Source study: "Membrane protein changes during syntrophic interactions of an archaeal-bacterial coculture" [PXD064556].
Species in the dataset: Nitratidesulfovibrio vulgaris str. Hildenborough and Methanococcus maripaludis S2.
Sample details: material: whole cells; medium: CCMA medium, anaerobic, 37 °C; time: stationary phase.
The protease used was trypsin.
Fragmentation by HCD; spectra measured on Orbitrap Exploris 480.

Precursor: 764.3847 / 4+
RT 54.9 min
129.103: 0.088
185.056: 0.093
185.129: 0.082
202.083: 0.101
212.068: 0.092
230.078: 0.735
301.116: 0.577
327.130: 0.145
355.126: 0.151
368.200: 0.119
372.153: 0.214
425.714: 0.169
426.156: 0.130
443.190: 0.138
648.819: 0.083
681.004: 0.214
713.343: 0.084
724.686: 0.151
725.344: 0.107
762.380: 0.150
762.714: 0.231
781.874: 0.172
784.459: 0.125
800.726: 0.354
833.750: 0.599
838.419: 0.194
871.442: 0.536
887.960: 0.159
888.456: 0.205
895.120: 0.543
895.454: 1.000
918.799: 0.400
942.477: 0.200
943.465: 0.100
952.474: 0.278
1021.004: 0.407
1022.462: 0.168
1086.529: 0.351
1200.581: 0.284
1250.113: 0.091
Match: DNAAALVDIMHEVLHEALFDDAERFGR - highly likely, 90%
Modifications: none; Theoretical neutral mass: 3053.4665 Da; Share of listed intensity explained: 91%; Bond coverage: 17 of 26; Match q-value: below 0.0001; Organism: Nitratidesulfovibrio vulgaris; Precursor neutral mass: 3053.510 Da
Marked peaks: 185.129 internal-AL | 202.083 a_2 | 212.068 b_2-H2O | 230.078 b_2 | 301.116 b_3 | 355.126 b_4-NH3 | 368.200 y_6++ | 372.153 b_4 | 425.714 y_7++ | 443.190 b_5 | 648.819 y_11++ | 681.004 y_17+++ | 713.343 y_12++ | 724.686 y_18+++ | 762.380 y_19+++ | 762.714 y_19+++ isotope | 781.874 y_13++ | 800.726 y_20+++ | 833.750 y_21+++ | 838.419 y_14++ | 871.442 y_22+++ | 887.960 y_15++ | 888.456 y_15++ isotope | 895.120 y_23+++ | 895.454 y_23+++ isotope | 918.799 y_24+++ | 942.477 y_25+++ | 943.465 y_16-H2O++ | 952.474 y_16++ | 1021.004 y_17++ | 1086.529 y_18++ | 1200.581 y_20++ | 1250.113 y_21++